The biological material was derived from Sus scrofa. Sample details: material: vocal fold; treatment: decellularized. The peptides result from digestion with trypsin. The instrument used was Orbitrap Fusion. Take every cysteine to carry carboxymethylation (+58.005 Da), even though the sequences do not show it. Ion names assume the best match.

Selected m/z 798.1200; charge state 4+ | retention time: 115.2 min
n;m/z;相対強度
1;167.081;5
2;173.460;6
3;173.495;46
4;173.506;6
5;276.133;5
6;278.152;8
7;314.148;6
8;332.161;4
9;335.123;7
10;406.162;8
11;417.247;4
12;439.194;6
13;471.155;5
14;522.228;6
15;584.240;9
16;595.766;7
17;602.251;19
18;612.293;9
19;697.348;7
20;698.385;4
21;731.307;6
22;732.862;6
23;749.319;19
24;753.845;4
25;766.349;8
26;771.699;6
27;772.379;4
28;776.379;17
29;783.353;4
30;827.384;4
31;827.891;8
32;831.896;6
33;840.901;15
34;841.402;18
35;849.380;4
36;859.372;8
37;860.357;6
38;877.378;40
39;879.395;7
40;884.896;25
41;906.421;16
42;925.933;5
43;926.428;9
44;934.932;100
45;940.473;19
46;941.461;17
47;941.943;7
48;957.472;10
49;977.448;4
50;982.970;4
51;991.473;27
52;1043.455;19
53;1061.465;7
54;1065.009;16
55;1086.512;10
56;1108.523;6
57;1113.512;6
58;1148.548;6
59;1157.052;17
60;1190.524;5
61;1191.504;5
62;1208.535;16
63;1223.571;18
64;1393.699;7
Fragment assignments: 278.152: y(2), 957.472: y(8), 1086.512: y(9), 1223.571: y(10), 612.293: y(10)(2+), 697.348: y(12)(2+), 732.862: y(13)(2+), 776.379: y(14)(2+), 840.901: y(15)(2+), 906.421: y(16)(2+), 934.932: y(17)(2+), 991.473: y(18)(2+), 1065.009: y(19)(2+), 1108.523: y(20)(2+), 1157.052: y(21)(2+), 771.699: y(21)(3+), 602.251: b(5), 749.319: b(6), 877.378: b(7), 1061.465: b(9), 1208.535: b(10), 831.896: y(15)-H2O(2+), 925.933: y(17)-H2O(2+), 982.970: y(18)-NH3(2+), 1148.548: y(21)-NH3(2+), 471.155: b(4)-H2O, 584.240: b(5)-H2O, 731.307: b(6)-H2O, 859.372: b(7)-H2O, 860.357: b(7)-NH3, 1043.455: b(9)-H2O, 1190.524: b(10)-H2O, 1191.504: b(10)-NH3, 849.380: a(7), 276.133: internal FQ, 314.148: internal PSF-H2O, 332.161: internal PSF, 841.402: y(15)(2+) M+1, 926.428: y(17)-H2O(2+) M+1
Proposed peptides: {"CPETLFQPSFIGMESAGIHETTYNSIMK": "98%"}
Modifications: only the fixed ones; Precursor error: +0.1 ppm; Bonds covered: 16 of 27; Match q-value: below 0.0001; Measured neutral mass: 3188.451 Da; Order not shown by the fragments: C1-L5, G17-I18, T21-I26, M27-K28